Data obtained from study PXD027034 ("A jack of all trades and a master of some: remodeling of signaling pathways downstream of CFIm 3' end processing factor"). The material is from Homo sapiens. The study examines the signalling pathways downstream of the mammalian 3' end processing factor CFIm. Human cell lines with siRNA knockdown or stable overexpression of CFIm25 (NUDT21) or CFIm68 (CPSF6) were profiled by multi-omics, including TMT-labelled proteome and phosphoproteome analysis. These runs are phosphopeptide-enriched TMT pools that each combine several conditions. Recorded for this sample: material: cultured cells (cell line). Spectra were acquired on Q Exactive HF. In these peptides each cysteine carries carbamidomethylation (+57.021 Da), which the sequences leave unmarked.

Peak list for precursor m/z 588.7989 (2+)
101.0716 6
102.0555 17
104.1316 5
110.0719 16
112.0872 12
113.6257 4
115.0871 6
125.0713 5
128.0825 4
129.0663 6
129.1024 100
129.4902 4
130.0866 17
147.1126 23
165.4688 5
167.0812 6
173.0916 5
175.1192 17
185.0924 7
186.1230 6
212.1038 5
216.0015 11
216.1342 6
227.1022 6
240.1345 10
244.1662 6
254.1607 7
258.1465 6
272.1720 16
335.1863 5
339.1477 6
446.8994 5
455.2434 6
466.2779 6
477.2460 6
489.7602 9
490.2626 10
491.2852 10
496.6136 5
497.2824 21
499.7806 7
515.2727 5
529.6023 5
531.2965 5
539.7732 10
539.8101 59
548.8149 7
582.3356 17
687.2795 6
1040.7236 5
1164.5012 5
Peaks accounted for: no assignments
Best candidate: unassigned
Measured neutral mass: 1175.583 Da